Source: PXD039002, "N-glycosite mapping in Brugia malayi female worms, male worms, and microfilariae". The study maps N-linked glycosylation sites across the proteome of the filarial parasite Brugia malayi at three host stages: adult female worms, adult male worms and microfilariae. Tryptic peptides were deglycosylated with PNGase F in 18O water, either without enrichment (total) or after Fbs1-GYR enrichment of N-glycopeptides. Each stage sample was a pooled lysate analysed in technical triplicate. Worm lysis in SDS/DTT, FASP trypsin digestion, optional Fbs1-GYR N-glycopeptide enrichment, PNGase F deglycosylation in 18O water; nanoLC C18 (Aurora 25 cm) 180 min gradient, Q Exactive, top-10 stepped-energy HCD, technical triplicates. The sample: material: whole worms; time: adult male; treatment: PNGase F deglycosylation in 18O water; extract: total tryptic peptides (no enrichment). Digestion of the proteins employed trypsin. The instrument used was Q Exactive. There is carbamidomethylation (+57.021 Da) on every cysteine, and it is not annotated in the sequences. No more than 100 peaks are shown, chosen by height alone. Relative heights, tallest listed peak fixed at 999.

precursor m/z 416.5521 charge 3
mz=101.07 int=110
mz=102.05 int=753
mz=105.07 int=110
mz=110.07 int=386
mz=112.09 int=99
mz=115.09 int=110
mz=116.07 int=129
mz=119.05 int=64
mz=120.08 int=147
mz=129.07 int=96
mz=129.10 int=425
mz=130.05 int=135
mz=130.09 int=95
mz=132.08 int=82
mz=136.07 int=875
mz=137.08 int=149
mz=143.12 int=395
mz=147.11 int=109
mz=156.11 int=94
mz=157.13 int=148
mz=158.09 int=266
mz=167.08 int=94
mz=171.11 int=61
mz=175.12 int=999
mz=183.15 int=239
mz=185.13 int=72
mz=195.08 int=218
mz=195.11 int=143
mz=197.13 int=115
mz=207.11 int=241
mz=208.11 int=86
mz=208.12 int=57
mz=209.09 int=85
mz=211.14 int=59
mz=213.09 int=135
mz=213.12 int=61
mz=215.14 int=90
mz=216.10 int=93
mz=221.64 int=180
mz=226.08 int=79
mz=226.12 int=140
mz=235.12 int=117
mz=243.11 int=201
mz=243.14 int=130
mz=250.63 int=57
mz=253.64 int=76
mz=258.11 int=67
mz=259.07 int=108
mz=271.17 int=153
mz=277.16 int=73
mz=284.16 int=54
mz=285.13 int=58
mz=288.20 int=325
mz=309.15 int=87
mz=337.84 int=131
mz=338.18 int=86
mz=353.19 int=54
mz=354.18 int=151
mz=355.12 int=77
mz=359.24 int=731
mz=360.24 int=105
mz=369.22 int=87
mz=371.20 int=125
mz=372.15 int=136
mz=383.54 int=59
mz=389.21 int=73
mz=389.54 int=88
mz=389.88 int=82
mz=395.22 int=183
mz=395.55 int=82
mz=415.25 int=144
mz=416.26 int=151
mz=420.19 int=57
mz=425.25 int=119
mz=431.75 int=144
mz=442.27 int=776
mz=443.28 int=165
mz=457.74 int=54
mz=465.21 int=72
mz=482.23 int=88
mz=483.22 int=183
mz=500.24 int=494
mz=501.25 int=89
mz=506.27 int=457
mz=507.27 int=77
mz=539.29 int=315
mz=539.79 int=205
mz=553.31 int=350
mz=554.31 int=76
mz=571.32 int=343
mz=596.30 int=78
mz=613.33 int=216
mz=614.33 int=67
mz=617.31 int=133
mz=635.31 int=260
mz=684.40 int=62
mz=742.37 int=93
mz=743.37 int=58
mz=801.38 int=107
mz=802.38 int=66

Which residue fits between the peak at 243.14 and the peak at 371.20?
With a residue mass of 128.06, glutamine (Q) matches the gap of 128.06.

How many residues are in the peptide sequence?
Number of residues: 10.

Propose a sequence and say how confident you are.
KNQELEM(+15.99)ALR (0.99)

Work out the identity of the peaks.
175.12 (y1), 442.27 (y4-CH4SO), 102.05 (Imm-E), 359.24 (y3), 500.24 (b4), 506.27 (y4), 571.32 (y5-CH4SO), 288.20 (y2), 158.09 (y1-NH3), 635.31 (y5), 613.33 (b5), 483.22 (b4-NH3), 395.22 (precursor-CH4SO^3+), 221.64 (y4-CH4SO^2+), 443.28 (y4-CH4SO 13C), 271.17 (y2-NH3), 354.18 (b3-NH3), 226.12 (b2-NH3), 372.15 (internal NQE), 617.31 (y5-H2O), 243.14 (b2), 371.20 (b3), 101.07 (Imm-Q), 360.24 (y3 13C), 112.09 (Imm-R-NH3), 742.37 (b6), 501.25 (b4 13C), 482.23 (b4-H2O), 309.15 (y5-H2O^2+), 395.55 (precursor-CH4SO^3+ 13C), 596.30 (b5-NH3), 253.64 (y4^2+), 614.33 (b5 13C), 684.40 (y6-CH4SO), 743.37 (b6 13C), 250.63 (b4^2+), 353.19 (b3-H2O)

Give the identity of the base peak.
Assignment for m/z 175.12: y1, i.e. the last residue (R), charge 1+.